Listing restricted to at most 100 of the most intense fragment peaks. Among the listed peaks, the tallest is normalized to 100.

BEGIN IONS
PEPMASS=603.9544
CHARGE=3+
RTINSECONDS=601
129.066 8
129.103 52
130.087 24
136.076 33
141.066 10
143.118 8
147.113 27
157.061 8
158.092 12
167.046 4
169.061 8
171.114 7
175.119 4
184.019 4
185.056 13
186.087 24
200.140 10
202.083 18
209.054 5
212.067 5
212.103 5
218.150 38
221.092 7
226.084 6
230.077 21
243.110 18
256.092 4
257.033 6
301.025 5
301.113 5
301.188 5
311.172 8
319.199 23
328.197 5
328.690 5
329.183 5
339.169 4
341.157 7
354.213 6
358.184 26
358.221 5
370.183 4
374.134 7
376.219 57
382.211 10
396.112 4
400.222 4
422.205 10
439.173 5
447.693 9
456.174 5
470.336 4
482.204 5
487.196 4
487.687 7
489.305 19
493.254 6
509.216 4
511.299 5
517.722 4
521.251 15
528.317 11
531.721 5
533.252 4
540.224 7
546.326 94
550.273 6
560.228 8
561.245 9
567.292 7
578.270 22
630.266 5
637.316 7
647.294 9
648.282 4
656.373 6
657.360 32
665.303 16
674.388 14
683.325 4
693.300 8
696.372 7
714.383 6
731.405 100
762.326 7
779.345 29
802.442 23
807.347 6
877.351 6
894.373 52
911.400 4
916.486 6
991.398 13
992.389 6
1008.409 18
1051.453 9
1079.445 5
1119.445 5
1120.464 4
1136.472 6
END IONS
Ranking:
1. SNRYGSNDNAGQGLGTAK - 0.99
Modifications: none; Molecular formula: C72H116N26O29; Monoisotopic mass: 1808.8402 Da; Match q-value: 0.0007; Species: Nitrospira moscoviensis; Precursor neutral mass: 1808.841 Da; Specificity: one end was not made by the enzyme
Assigned peaks: 129.066 AG internal, 129.103 y(1)-H2O, 130.087 y(1)-NH3, 136.076 imm Y, 143.118 GL-CO internal, 147.113 y(1), 158.092 NA-CO internal, 171.114 GL internal, 185.056 b(2)-NH3, 186.087 NA internal, 200.140 y(2)-H2O, 202.083 b(2), 218.150 y(2), 221.092 YG internal, 230.077 ND internal, 243.110 NAG internal, 301.113 DNA internal, 301.188 y(3)-H2O, 319.199 y(3), 328.690 y(7)-H2O++, 329.183 y(7)-NH3++, 341.157 b(3)-NH3, 358.184 b(3), 374.134 GSND internal, 376.219 y(4), 439.173 b(8)-NH3++, 447.693 b(8)++, 489.305 y(5), 493.254 a(4), 521.251 b(4), 528.317 y(6)-H2O, 531.721 b(10)-NH3++, 546.326 y(6), 550.273 a(5), 560.228 b(11)-NH3++, 561.245 b(5)-NH3, 578.270 b(5), 647.294 b(6)-H2O, 656.373 y(7)-H2O, 657.360 y(7)-NH3, 665.303 b(6), 674.388 y(7), 714.383 y(8)-NH3, 731.405 y(8), 779.345 b(7), 802.442 y(9), 877.351 b(8)-NH3, 894.373 b(8), 916.486 y(10), 991.398 b(9)-NH3, 1008.409 b(9), 1051.453 a(10), 1079.445 b(10), 1119.445 b(11)-NH3, 1136.472 b(11)

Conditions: The sample was sourced from Nitrospira moscoviensis. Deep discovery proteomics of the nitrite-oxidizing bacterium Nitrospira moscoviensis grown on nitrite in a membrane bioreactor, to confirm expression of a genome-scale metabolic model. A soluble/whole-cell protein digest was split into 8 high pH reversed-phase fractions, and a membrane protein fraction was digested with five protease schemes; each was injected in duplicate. The sample: strain: M-1; genome: NZ_CP011801.1; material: cells; medium: NOB mineral salts medium with nitrite; setting: membrane bioreactor, steady state; extract: membrane protein fraction (DDM solubilised). The digesting enzyme was trypsin. These spectra were measured on Q Exactive.